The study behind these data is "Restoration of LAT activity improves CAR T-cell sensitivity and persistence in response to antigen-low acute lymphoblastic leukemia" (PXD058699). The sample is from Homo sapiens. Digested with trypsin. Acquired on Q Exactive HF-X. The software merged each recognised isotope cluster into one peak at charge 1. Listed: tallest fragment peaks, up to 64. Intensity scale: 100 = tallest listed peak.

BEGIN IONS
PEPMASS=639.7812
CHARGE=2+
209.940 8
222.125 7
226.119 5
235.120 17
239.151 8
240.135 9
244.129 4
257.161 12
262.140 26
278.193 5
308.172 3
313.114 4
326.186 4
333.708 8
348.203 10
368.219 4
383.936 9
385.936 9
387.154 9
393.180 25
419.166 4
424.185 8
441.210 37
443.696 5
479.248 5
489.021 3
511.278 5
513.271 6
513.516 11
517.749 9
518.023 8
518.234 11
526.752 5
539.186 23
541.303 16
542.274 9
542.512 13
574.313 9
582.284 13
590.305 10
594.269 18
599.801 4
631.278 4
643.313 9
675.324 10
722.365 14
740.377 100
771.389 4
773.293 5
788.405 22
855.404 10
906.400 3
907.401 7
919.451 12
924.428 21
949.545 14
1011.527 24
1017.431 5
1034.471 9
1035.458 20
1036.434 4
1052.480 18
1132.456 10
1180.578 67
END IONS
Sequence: KQS[+79.9663]DPHLMDK (confidence 0.99)
Chemical formula: C50H84N15O20PS
Calculated mass: 1277.5475 Da
Precursor mass error: +0.2 ppm
Bonds covered: 7 of 9
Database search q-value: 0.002
Protein's organism: Homo sapiens
Measured neutral mass: 1277.548 Da
Residues whose order the peaks leave open: K1-Q2, P5-H6
Labelled peaks: y6 (740.38); b4-H3PO4 (441.21); y2 (262.14); y3 (393.18); b4 (539.19); b7-H3PO4 (788.41); y8-H3PO4 (924.43); y9-H3PO4 (1052.48); internal PHLMD (594.27); internal PH (235.12); y6-H2O (722.37); b8-H3PO4 (919.45); b2 (257.16); internal PHL (348.20); b9 (1132.46); b6-H3PO4 (675.32); y7 (855.40); b6(2+) (387.15); b9-H3PO4 (1034.47); b2-NH3 (240.14); b2-H2O (239.15); y9-H3PO4(2+) (526.75); b8 (1017.43); b6 (773.29); b7(2+) (443.70); internal PHLM (479.25); y2-H2O (244.13); prec-NH3(2+) (631.28); b3-H3PO4 (326.19)